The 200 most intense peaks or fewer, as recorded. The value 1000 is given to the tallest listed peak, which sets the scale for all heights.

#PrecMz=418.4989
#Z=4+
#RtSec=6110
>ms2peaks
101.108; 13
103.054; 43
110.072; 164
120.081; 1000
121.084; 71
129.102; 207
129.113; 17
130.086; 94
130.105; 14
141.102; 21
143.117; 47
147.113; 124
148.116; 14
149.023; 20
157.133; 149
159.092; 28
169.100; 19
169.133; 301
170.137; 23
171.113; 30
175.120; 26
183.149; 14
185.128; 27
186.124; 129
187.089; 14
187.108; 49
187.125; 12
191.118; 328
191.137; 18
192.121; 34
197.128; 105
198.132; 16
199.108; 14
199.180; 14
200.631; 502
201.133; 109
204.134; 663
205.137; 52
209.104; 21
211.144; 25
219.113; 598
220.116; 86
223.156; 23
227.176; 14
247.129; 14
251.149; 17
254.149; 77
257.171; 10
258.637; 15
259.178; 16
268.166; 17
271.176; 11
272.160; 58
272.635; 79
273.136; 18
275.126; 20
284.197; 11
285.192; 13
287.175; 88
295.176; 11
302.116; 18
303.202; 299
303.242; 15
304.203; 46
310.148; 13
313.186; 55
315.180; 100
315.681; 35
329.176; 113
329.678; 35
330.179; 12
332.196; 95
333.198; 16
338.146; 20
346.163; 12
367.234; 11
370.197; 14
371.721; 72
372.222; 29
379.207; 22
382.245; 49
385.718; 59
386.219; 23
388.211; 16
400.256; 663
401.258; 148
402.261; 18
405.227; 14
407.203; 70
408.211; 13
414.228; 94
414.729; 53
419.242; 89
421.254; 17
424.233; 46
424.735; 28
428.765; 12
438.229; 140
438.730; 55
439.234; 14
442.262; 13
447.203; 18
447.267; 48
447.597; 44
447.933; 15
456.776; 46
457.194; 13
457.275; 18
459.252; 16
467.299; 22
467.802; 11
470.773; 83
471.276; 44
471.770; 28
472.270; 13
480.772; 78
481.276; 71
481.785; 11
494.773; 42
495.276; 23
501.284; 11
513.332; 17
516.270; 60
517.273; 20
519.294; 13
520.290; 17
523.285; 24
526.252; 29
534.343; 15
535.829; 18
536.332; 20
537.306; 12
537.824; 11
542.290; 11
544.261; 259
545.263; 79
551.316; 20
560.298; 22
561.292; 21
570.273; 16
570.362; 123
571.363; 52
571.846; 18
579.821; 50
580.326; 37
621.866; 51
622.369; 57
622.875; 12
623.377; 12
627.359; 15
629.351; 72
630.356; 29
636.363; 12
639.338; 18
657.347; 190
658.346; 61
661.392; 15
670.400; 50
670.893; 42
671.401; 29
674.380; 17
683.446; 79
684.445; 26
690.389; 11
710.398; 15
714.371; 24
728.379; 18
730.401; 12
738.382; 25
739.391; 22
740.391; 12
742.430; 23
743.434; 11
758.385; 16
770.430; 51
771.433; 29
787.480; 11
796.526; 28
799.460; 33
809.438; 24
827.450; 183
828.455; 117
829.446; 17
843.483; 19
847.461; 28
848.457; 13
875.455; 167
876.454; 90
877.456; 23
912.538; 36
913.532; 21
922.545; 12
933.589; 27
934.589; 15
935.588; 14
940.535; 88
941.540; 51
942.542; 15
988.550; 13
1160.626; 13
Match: FALPTAHHILGLPVGK, 0.99
Molecular formula: C80H127N21O18
Calculated mass: 1669.9668 Da
Precursor error: -0.2 ppm
Matched intensity: 72%
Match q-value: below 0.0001
Order not shown by the fragments: F1-A2, T5-A6
Fragment annotation: 101.11 (imm(K)), 110.07 (imm(H)), 120.08 (imm(F)), 121.08 (imm(F) isotope), 129.10 (y1-H2O), 130.09 (y1-NH3), 130.11 (y1-H2O isotope), 143.12 (internal-LG-CO), 147.11 (y1), 148.12 (y1 isotope), 157.13 (internal-AL-CO), 169.13 (internal-PV-CO), 170.14 (internal-PV-CO isotope), 171.11 (internal-LG), 183.15 (internal-LP-CO), 185.13 (internal-AL), 186.12 (y2-H2O), 187.11 (y2-NH3), 187.13 (y2-H2O isotope), 191.12 (a2), 192.12 (a2 isotope), 197.13 (internal-PV), 198.13 (internal-PV isotope), 199.11 (internal-PT), 199.18 (internal-IL-CO), 200.63 (y4²⁺), 201.13 (y4²⁺ isotope), 204.13 (y2), 205.14 (y2 isotope), 209.10 (internal-AH), 211.14 (internal-LP), 219.11 (b2), 220.12 (b2 isotope), 223.16 (internal-HI-CO), 227.18 (internal-IL), 247.13 (internal-HH-CO), 251.15 (internal-HI), 254.15 (internal-PVG), 257.17 (y5²⁺), 268.17 (internal-GLP), 275.13 (internal-HH), 284.20 (internal-ILG), 285.19 (y3-H2O), 303.20 (y3), 304.20 (y3 isotope), 310.15 (internal-TAH), 332.20 (b3), 333.20 (b3 isotope), 346.16 (internal-AHH), 367.23 (internal-GLPV), 382.25 (y4-H2O), 388.21 (internal-HHI), 400.26 (y4), 401.26 (y4 isotope), 402.26 (y4 2nd isotope), 407.20 (internal-PTAH), 421.25 (internal-HILG), 438.23 (b8²⁺), 438.73 (b8²⁺ isotope), 439.23 (b8²⁺ 2nd isotope), 447.27 (y13³⁺), 447.60 (y13³⁺ isotope), 447.93 (y13³⁺ 2nd isotope), 467.30 (y9²⁺), 467.80 (y9²⁺ isotope), 494.77 (b9²⁺), 495.28 (b9²⁺ isotope), 535.83 (y10²⁺), 536.33 (y10²⁺ isotope), 544.26 (internal-PTAHH), 545.26 (internal-PTAHH isotope), 551.32 (b10²⁺), 570.36 (y6), 571.36 (y6 isotope), 579.82 (b11²⁺), 580.33 (b11²⁺ isotope), 621.87 (y12²⁺), 622.37 (y12²⁺ isotope), 622.88 (y12²⁺ 2nd isotope), 623.38 (y12²⁺ 3rd isotope), 627.36 (b12-H2O²⁺), 636.36 (b12²⁺), 657.35 (internal-PTAHHI), 658.35 (internal-PTAHHI isotope), 661.39 (y13-H2O²⁺), 670.40 (y13²⁺), 683.45 (y7), 684.45 (y7 isotope), 796.53 (y8), 847.46 (a8), 848.46 (a8 isotope), 875.46 (b8), 876.45 (b8 isotope), 877.46 (b8 2nd isotope), 933.59 (y9), 934.59 (y9 isotope), 935.59 (y9 2nd isotope)

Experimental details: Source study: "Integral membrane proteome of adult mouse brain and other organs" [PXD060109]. This one is from Mus musculus. Experimental condition: genotype: wild type; material: heart; extract: integral membrane fraction (carbonate-extracted); time: adult. Proteolysis: trypsin.